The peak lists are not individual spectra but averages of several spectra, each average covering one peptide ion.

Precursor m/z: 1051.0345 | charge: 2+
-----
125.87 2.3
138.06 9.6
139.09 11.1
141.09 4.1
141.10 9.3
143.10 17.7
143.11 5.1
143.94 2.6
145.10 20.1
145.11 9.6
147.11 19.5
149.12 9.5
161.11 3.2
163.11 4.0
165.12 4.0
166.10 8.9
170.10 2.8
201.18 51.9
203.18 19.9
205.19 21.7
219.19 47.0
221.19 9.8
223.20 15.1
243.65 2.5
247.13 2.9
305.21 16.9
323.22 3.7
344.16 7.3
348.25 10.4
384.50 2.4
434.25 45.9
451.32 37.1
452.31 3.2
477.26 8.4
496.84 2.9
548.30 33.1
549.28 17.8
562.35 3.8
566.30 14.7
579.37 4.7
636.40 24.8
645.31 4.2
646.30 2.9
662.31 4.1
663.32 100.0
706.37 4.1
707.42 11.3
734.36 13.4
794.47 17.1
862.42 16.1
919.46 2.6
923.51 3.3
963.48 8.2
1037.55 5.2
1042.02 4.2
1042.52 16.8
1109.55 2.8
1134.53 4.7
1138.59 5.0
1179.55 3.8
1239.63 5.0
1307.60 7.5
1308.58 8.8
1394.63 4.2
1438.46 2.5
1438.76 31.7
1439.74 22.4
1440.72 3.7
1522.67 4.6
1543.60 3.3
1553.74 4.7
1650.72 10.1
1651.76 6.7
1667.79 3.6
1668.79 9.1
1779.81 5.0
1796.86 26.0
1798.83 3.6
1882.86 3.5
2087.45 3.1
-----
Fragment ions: {"y1": 451.32, "y2": 579.37, "y3": 636.40, "y4": 707.42, "y5": 794.47, "y6": 923.51, "y7": 1037.55, "y8": 1138.59, "y9": 1239.63, "y11": 1438.76, "y12": 1553.74, "y13": 1667.79, "b1": 434.25, "b2": 548.30, "b3": 663.32, "b4": 734.36, "b5": 862.42, "b6": 963.48, "b9": 1307.60, "b10": 1394.63, "b12": 1522.67, "b13": 1650.72, "y2-NH3": 562.35, "b3-H2O": 645.31, "b3-NH3": 646.30, "a4": 706.37, "precursor-H2O²⁺": 1042.02, "precursor-NH3²⁺": 1042.52, "internal SAGQ": 344.16, "cleaved tag": 305.21, "b9 M+1": 1308.58, "y11 M+1": 1439.74, "y11 M+2": 1440.72}
Peptide candidates: {"(itraq8)-ENN(deam)AQTTNESAGQK(itraq8)": "fairly confident", "(itraq8)-EN(deam)NAQTTNESAGQK(itraq8)": "doubtful"}
The peaks do not settle the modification site.
Monoisotopic mass: 2100.0545 Da; Bond coverage: 13 of 13; Source protein: Osmotically-inducible protein Y (osmY, P0AFH8); Residues whose order the peaks leave open: none

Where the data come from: Sample organism: Escherichia coli. Fragmentation was done with HCD.